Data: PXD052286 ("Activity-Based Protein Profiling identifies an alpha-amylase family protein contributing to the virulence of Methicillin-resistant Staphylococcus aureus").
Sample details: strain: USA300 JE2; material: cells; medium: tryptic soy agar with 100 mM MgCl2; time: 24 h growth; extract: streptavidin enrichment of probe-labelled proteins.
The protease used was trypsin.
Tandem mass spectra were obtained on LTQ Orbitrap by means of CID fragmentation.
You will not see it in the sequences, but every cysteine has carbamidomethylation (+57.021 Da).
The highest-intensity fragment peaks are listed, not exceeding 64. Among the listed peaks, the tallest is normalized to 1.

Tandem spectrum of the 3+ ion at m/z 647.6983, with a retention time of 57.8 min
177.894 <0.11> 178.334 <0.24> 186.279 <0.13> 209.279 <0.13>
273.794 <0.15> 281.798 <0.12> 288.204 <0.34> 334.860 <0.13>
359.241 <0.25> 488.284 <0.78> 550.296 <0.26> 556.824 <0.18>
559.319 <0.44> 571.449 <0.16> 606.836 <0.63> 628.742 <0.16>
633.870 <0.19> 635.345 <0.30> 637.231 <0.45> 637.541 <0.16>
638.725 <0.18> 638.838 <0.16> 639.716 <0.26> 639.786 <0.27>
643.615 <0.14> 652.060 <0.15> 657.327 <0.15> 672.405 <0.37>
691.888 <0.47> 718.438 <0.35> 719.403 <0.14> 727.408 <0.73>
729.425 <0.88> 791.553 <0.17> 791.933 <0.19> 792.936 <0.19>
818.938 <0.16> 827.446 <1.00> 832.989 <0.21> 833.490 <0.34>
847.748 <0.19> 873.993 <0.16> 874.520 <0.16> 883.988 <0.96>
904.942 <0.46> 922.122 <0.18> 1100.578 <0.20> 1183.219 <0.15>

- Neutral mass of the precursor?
  Applying (m/z − 1.00728) × 3 yields 1940.073 Da.

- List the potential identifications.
  FEAGTPLIAQAIGLAEAIR
P(correct): 99%

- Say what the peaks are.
  y2 288.20 | y3 359.24 | y4 488.28 | y5 559.32 | y6 672.41 | y7 729.43 | y11++ 556.82 | y14++ 718.44 | y17++ 832.99 | y17++ iso1 833.49

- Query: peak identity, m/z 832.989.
  m/z 832.989: y17++, the last 17 residues (AGTPLIAQAIGLAEAIR), charge 2+.

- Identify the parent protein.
  Probable cysteine desulfurase (csd, P63518), residues 276 to 294.